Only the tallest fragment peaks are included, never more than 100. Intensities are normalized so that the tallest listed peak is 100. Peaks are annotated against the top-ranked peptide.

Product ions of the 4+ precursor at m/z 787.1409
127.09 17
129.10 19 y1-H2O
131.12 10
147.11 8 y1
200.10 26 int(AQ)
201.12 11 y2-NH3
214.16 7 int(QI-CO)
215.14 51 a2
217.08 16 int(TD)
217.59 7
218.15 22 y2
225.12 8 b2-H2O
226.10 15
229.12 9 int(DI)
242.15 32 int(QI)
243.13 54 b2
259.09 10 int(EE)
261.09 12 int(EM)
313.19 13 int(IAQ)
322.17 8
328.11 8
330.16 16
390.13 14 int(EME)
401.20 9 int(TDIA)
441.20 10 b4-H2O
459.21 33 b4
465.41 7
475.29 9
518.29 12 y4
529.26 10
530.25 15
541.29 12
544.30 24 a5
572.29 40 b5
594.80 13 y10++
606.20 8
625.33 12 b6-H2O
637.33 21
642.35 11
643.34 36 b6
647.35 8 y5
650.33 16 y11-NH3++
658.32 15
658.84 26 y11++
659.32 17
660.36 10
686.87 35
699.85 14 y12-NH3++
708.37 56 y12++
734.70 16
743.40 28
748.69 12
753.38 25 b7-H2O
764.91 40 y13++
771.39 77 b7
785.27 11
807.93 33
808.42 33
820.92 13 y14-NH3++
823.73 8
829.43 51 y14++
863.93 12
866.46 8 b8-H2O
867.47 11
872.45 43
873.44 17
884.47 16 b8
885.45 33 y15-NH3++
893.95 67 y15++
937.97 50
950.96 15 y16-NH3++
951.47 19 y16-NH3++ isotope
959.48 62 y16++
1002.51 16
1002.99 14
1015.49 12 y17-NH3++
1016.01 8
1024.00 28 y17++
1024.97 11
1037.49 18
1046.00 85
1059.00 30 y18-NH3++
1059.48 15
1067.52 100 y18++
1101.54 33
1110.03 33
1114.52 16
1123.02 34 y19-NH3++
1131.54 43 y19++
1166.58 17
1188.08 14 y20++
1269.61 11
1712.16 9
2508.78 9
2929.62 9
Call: LETDIAQIQSEMEEIVQEARNAEEK[+43.0058]AK 0.60
Neutral mass: 3144.534 Da

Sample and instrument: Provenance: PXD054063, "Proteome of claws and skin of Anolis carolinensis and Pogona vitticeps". The study covers Anolis carolinensis and Pogona vitticeps. Proteins were digested with trypsin. Fragment spectra were generated by HCD and measured on Orbitrap Exploris 480.